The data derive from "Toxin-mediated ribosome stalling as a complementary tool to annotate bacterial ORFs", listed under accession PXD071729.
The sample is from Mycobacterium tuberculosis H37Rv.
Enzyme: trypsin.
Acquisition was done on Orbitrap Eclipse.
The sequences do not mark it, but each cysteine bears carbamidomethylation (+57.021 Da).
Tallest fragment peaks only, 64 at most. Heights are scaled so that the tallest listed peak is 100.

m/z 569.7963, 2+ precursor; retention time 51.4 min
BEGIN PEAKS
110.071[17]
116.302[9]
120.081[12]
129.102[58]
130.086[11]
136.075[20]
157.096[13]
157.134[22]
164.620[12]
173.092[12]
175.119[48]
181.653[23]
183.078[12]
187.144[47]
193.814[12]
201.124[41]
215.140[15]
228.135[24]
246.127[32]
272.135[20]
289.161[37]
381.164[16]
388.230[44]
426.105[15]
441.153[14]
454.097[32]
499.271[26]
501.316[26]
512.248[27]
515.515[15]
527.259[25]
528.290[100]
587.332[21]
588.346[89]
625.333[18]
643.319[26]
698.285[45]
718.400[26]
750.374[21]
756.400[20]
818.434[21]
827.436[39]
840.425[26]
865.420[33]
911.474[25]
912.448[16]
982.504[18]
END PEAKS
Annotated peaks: 175.119 y1 +R, 512.248 y4 +SSY, 625.333 y5 +L, 840.425 y7 +NT, 911.474 y8 +A, 982.504 y9 +A, 157.096 b2 +GV, 228.135 b3 +A, 129.102 a2, 136.075 imm. Y
Proposed sequence: GVAANTLSSYR
Confidence: high
Other contenders: -
Mass error: +0.2 ppm
Intensity explained: 22%
Source protein: Tyrosine recombinase XerD (xerD, P9WF33)
Protein positions: 20-30
Taxon: Mycobacterium tuberculosis